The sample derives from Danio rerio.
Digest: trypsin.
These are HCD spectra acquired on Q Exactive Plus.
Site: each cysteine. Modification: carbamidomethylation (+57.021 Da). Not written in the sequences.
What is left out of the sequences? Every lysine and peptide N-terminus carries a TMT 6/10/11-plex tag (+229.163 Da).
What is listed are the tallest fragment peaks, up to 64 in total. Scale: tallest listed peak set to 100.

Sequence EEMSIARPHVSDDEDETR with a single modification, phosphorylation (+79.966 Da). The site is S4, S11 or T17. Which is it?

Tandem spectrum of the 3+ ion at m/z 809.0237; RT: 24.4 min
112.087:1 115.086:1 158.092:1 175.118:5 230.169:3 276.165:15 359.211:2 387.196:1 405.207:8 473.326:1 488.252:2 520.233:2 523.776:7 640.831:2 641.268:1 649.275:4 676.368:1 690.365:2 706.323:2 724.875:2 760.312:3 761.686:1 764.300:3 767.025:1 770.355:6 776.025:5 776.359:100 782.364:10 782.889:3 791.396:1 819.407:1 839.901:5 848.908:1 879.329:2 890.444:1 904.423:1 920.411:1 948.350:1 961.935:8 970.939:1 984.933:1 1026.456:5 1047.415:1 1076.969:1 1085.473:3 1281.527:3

S11 fits y_2 at 276.165, y_3 at 405.207 and y_5 at 649.275; the alternative, T17, fails to. The site that agrees with b_7^2 at 523.776, b_9^2 at 640.831 and b_10^2 at 690.365 is S11 and not S4. S11 carries the modification: EEMSIARPHVS[Phospho]DDEDETR.

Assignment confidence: secure
Peak annotations:
ion	m/z
y_1 +R	175.118
y_2 +T	276.165
y_3 +E	405.207
y_4 +D	520.233
y_5 +E	649.275
y_6 +D	764.300
y_7 +D	879.329
b_1 +E	359.211
b_2 +E	488.252
b_4 +MS	706.323
b_5 +I	819.407
b_6 +A	890.444
b_7^2 +R	523.776
b_9^2 +PH	640.831
b_10^2 +V	690.365
y_1-17	158.092
y_3-18	387.196
y_8-98	948.350
y_9-98	1047.415
y_11-98	1281.527
y_11-98^2	641.268
y_16-98^2	920.411
y_17-98^2	984.933
b_11-98^2	724.875
b_13-98^2	839.901
b_14-98^2	904.423
b_15-98^2	961.935
b_16-98^2	1026.456
p-98^3	776.359
immonium R-17	112.087
tag ion	230.169